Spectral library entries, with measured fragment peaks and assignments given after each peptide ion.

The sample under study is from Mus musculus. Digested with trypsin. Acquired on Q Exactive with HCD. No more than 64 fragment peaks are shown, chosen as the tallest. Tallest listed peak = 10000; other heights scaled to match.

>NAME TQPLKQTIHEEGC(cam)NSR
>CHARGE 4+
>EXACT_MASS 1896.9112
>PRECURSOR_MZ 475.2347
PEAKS
133.042 | 525 <immonium C(cam)>,
136.076 | 892,
175.119 | 1091 <y1>,
178.049 | 1243,
183.149 | 7612 <internal-PL-CO>,
195.076 | 4033,
202.118 | 847 <a2>,
207.111 | 545,
211.144 | 1833 <internal-PL>,
212.103 | 1858 <b2-H2O>,
230.114 | 7124 <b2>,
242.186 | 1050 <internal-LK>,
262.151 | 1364 <y2>,
339.240 | 1174 <internal-PLK>,
359.168 | 621 <y3-NH3>,
376.193 | 1831 <y3>,
382.705 | 666,
395.750 | 701,
409.748 | 1912,
451.270 | 644,
455.469 | 587,
466.247 | 727,
467.298 | 910 <internal-QPLK>,
486.900 | 493 <y12+++>,
487.234 | 600 <y12+++ M+1>,
494.699 | 4294 <y8++>,
519.304 | 581,
524.592 | 935 <y13+++>,
538.790 | 1210,
550.330 | 532 <b5-H2O>,
550.941 | 1355,
556.943 | 10000 <y14+++>,
557.357 | 624,
585.803 | 493,
587.958 | 589,
588.621 | 710,
593.246 | 5522 <y5>,
593.620 | 1780,
601.766 | 1461 <y10++>,
622.825 | 538,
647.789 | 657,
648.777 | 1025,
656.792 | 1471 <y11-H2O++>,
657.284 | 3630 <y11-NH3++>,
665.796 | 3486 <y11++>,
667.354 | 544,
681.427 | 522 <internal-PLKQTI>,
688.379 | 1039,
712.826 | 781,
720.837 | 926 <y12-H2O++>,
721.326 | 2104 <y12-NH3++>,
721.447 | 479,
722.288 | 4578 <y6>,
729.842 | 9238 <y12++>,
737.384 | 605,
777.875 | 736 <y13-NH3++>,
786.386 | 5161 <y13++>,
833.331 | 757,
836.378 | 540,
851.332 | 6353 <y7>,
988.396 | 4097 <y8>,
989.384 | 2286,
1112.513 | 487,
1202.521 | 1644 <y10>
Certainty: confident